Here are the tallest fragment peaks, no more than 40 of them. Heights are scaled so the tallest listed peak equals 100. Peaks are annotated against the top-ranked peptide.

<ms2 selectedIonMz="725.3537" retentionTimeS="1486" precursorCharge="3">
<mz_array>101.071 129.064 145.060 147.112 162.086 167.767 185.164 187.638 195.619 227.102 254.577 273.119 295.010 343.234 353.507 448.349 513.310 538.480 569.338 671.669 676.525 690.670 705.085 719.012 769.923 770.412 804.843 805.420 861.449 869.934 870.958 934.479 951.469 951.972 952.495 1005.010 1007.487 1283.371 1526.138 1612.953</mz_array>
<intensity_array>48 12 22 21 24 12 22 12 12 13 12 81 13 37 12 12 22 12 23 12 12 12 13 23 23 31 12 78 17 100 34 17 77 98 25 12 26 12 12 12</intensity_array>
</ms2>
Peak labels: y1+ +K at 147.11, y3+ +PV at 343.23, y5+ +PE at 569.34, y15++ at 805.42, y16++ +E at 869.93, y17++ +Y at 951.47, b2+ +SG at 145.06, b3+ +Q at 273.12, int PE at 227.10, Q immonium at 101.07, y17++ 13C at 951.97
What it could be:
1. SGQYEANEQGNGRTIPEPVK | probable
PTMs: none; Formula: C91H144N28O34; Explained intensity: 55%; Source protein: Receptor-type tyrosine-protein phosphatase beta (PTPRB, P23467)

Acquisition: Species of origin: Homo sapiens. Peptides were generated by digestion with trypsin. Peptide fragmentation: HCD.